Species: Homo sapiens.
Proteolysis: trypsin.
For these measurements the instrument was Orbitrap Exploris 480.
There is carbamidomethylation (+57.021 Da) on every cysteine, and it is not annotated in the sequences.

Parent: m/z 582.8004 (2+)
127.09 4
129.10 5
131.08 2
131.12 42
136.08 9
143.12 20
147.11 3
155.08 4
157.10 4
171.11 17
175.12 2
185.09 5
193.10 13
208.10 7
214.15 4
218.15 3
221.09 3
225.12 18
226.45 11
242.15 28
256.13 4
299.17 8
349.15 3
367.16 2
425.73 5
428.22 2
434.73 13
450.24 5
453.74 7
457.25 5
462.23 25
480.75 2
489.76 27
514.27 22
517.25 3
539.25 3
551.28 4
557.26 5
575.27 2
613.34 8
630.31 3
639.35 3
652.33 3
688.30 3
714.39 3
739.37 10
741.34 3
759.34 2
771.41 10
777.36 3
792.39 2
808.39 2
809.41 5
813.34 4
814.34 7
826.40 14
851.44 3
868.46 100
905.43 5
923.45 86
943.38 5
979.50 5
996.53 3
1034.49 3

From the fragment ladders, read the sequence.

The precursor's neutral mass is 1163.586 Da, given m/z 582.8004 and charge 2+.

y ladder from the C-terminus, baseline water + proton = 19.018:
y1 147.11: +128.09 = K
y2 218.15: +71.04 = A
y4 450.24: +232.09 = maybe M + T; order not shown
y5 551.28: +101.04 = T
y6 652.33: +101.05 = T
y7 739.37: +87.04 = S
y8 826.40: +87.03 = S
y9 923.45: +97.05 = P
From the final y ion to the full peptide (MH+): 241.14 = maybe L/I + Q; order not shown

Together the steps give <gap 241.14>PSSTT<gap 232.09>AK, with each open stretch written as its mass.

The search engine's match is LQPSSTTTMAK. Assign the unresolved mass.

241.14 = LQ (calculated 241.143)
232.09 = TM (calculated 232.088)
The whole peptide comes to 1163.586 Da, against 1163.586 measured.

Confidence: 99%
Peak labels:
- 129.10: y1-18
- 147.11: y1
- 214.15: a2
- 218.15: y2
- 225.12: b2-17
- 242.15: b2
- 450.24: y4
- 462.23: y9^2
- 517.25: y10-18^2
- 551.28: y5
- 575.27: internal PSSTTT
- 652.33: y6
- 739.37: y7
- 808.39: y8-18
- 826.40: y8
- 905.43: y9-18
- 923.45: y9
- 1034.49: y10-17